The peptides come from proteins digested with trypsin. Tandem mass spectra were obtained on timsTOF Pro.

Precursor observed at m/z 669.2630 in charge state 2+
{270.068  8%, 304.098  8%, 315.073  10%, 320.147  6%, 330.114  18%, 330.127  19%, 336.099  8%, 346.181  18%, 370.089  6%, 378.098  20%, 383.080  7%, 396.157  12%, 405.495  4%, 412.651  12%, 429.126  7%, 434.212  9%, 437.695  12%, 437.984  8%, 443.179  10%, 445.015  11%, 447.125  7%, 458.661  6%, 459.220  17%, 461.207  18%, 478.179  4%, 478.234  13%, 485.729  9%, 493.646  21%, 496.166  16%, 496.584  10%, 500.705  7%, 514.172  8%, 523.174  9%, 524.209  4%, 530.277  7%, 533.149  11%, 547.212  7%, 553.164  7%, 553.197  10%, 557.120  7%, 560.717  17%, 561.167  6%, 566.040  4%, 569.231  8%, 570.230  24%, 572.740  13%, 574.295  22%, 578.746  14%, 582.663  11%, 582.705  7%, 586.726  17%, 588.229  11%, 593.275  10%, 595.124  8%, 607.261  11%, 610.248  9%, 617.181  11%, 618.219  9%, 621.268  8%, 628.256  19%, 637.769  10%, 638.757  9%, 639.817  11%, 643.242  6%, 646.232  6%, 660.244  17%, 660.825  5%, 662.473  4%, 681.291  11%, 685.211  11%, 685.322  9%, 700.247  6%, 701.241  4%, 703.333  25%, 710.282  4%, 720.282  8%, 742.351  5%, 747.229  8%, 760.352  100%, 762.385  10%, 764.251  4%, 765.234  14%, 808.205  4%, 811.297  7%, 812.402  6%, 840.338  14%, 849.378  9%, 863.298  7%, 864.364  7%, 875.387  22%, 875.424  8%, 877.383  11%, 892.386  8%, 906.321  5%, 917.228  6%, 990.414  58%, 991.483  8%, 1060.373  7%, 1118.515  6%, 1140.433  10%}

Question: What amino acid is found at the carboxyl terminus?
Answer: The residue is arginine (R).

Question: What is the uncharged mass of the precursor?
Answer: A neutral mass of 1336.511 Da follows from (m/z − 1.00728) × 2.

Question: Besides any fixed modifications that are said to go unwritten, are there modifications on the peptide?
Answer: Affirmative: oxidation on M3.

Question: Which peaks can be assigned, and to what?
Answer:
330.11  b_3-H2O
346.18  y_3
378.10  int. M[Oxidation]DD
461.21  y_4
560.72  y_10-NH3++
569.23  y_10++
574.30  y_5
617.18  b_6-H2O
685.32  y_6-H2O
700.25  b_7-CH4SO
703.33  y_6
742.35  y_7-H2O
760.35  y_7
764.25  b_7
875.39  y_8
990.41  y_9

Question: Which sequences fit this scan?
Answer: EAM[Oxidation]DDGEIDGNR
Est. probability: 0.99
Close rivals: none found

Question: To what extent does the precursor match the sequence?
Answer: Theoretical m/z 669.2673; mass error -6.5 ppm.